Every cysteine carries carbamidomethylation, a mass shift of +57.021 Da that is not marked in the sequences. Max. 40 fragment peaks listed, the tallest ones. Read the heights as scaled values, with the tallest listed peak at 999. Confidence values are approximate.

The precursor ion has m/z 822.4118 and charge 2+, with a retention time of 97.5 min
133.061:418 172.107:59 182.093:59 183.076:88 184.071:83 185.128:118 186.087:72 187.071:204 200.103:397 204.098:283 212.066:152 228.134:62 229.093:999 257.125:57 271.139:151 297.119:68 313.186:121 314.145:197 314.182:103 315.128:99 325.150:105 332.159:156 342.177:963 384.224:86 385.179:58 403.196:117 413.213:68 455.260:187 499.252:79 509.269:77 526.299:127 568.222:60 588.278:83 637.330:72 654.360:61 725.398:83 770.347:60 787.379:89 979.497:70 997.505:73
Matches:
1. NNILAQAGQSMLAQAN, firm, 99%
PTMs: none; Molecular formula: C67H114N22O24S; Precursor mass error: -0.4 ppm; Cleavages seen: 11 of 15; Measured neutral mass: 1642.809 Da; Cleavage: one end was not made by the enzyme
Fragment assignments: 133.061 y(1), 172.107 internal AQ-CO, 185.128 internal LA, 186.087 y(2)-H2O, 187.071 y(2)-NH3, 200.103 internal AQ, 204.098 y(2), 212.066 b(2)-NH3, 228.134 internal NI, 229.093 b(2), 257.125 internal QAG, 271.139 internal AQA, 313.186 internal LAQ, 314.145 y(3)-H2O, 314.182 a(3), 315.128 y(3)-NH3, 325.150 b(3)-NH3, 332.159 y(3), 342.177 b(3), 384.224 internal LAQA, 403.196 y(4), 455.260 b(4), 499.252 y(5)-NH3, 509.269 b(5)-NH3, 526.299 b(5), 637.330 b(6)-NH3, 654.360 b(6), 725.398 b(7), 979.497 b(10)-H2O, 997.505 b(10)

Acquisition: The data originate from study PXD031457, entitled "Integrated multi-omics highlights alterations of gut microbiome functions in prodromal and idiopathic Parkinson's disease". The sample: organism: human gut metagenome; material: feces; clinical group: idiopathic REM sleep behaviour disorder. Digested with trypsin. The instrument was Q Exactive HF.